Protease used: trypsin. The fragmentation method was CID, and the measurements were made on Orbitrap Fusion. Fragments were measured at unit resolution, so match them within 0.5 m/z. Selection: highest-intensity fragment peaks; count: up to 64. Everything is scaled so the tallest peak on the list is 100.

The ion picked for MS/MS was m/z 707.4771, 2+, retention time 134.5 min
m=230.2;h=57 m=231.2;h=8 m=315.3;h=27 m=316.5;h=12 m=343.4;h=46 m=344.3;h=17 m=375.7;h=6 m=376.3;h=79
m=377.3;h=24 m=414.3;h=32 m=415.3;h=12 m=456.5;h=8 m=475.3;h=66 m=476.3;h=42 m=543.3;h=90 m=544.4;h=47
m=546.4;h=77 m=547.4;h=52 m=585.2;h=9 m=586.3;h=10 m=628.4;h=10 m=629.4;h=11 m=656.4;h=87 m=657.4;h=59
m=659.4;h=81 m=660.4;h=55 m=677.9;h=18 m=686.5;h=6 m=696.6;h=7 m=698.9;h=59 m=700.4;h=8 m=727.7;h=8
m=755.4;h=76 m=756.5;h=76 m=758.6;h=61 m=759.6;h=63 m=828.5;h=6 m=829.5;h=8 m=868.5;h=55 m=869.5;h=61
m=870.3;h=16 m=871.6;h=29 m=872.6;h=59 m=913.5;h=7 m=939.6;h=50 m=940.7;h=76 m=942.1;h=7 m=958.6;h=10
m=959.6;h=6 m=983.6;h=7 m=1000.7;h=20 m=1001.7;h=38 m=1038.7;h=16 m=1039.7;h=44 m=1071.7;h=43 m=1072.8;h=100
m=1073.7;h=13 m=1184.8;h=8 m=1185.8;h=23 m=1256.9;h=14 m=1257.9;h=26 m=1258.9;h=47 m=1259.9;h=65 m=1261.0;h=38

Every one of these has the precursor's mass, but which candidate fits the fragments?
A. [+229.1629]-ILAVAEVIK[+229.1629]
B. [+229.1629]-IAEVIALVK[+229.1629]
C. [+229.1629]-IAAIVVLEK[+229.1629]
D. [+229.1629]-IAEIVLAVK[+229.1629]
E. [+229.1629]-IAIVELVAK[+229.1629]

D, that is, [+229.1629]-IAEIVLAVK[+229.1629]. Count of matched b and y ions: 6 for A, 12 for B, 6 for C, 16 for D and 10 for E.

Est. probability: 99%
Ions assigned:
- a1, 315.3
- b1, 343.4
- y1, 376.3
- y1+i, 377.3
- b2, 414.3
- b2+i, 415.3
- y2, 475.3
- b3, 543.3
- y3, 546.4
- a4, 628.4
- b4, 656.4
- y4, 659.4
- b5, 755.4
- y5, 758.6
- b6, 868.5
- y6, 871.6
- b7, 939.6
- y7-NH3, 983.6
- y7, 1000.7
- b8, 1038.7
- y8, 1071.7